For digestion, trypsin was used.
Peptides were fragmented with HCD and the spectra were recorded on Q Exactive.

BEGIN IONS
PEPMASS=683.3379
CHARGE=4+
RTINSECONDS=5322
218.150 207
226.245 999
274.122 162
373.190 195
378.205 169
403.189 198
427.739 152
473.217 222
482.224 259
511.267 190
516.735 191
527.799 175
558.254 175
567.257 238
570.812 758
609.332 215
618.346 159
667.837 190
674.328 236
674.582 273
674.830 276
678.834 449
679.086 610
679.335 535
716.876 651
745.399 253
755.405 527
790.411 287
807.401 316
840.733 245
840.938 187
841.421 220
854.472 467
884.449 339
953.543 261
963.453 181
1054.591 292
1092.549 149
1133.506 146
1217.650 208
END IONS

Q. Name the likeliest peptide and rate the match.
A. PIYHFM[+15.9949]GTSTFSQYTVVHDVSVAK
Match probability: 0.99
Other possibilities: none found

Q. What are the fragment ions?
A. 218.150 is y_2 +AK, 618.346 is y_6, 755.405 is y_7 +H, 378.205 is y_7^2, 854.472 is y_8 +V, 427.739 is y_8^2, 953.543 is y_9 +V, 1054.591 is y_10 +T, 527.799 is y_10^2, 1217.650 is y_11 +Y, 609.332 is y_11^2, 716.876 is y_13^2 +SQ, 790.411 is y_14^2 +F, 840.938 is y_15^2 +T, 884.449 is y_16^2 +S, 840.733 is y_22^3, 511.267 is b_4, 403.189 is b_6^2 +FM[+15.9949], 482.224 is b_8^2 +GT, 473.217 is b_8-18^2, 516.735 is b_9-18^2, 1133.506 is b_10-18, 567.257 is b_10-18^2, 678.834 is precursor-18^4, 679.086 is precursor-17^4, 679.335 is precursor-17^4+i

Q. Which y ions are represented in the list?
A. y2, y6, y7, y8, y9, y10, y11, y13, y14, y15, y16 and y22.

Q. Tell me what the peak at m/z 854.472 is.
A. The signal at m/z 854.472 corresponds to y_8, namely the last 8 residues (VHDVSVAK), charge 1+.

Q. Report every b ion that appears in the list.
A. b4, b6 and b8.